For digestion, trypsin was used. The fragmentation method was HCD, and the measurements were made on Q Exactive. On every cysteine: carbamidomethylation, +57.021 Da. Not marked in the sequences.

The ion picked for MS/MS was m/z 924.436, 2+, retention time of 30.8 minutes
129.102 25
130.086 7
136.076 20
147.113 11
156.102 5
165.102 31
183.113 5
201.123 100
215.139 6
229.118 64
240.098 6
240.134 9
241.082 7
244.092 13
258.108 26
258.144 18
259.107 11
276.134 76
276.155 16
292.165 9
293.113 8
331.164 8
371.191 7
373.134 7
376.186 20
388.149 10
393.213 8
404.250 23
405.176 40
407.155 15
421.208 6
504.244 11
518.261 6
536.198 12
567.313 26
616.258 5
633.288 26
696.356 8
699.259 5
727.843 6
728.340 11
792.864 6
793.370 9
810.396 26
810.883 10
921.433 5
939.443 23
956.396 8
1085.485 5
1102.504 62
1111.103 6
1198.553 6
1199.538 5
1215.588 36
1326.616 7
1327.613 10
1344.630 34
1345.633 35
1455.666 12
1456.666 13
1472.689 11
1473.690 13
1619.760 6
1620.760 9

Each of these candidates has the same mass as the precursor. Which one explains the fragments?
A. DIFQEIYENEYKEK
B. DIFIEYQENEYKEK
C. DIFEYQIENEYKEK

A, peptide DIFQEIYENEYKEK. Matched fragment ions of the b and y series: 16 for A, 11 for B and 11 for C.

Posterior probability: 0.99
Peak labels:
- y1, 147.113
- y2, 276.155
- y3, 404.250
- y4, 567.313
- y5, 696.356
- y6, 810.396
- y7, 939.443
- y8, 1102.504
- y9, 1215.588
- y10, 1344.630
- y11, 1472.689
- y12, 1619.760
- b2, 229.118
- b3, 376.186
- b4, 504.244
- b5, 633.288
- y1-H2O, 129.102
- y1-NH3, 130.086
- y2-H2O, 258.144
- y6-NH3, 793.370
- y7-H2O, 921.433
- y8-NH3, 1085.485
- y9-NH3, 1198.553
- y10-H2O, 1326.616
- y10-NH3, 1327.613
- y11-NH3, 1455.666
- y11-H2O++, 727.843
- y11-NH3++, 728.340
- b5-NH3, 616.258
- a2, 201.123
- internal QE-H2O, 240.098
- internal EN, 244.092
- internal QE, 258.108
- internal FQ, 276.134
- internal YK, 292.165
- internal YE, 293.113
- internal QEI, 371.191
- internal ENE, 373.134
- internal FQE, 405.176
- internal YEN, 407.155
- internal EYK, 421.208
- internal IFQE, 518.261
- internal YENE, 536.198
- Y immonium, 136.076
- y10 isotope, 1345.633
- y11-NH3 isotope, 1456.666
- y11 isotope, 1473.690
- y12 isotope, 1620.760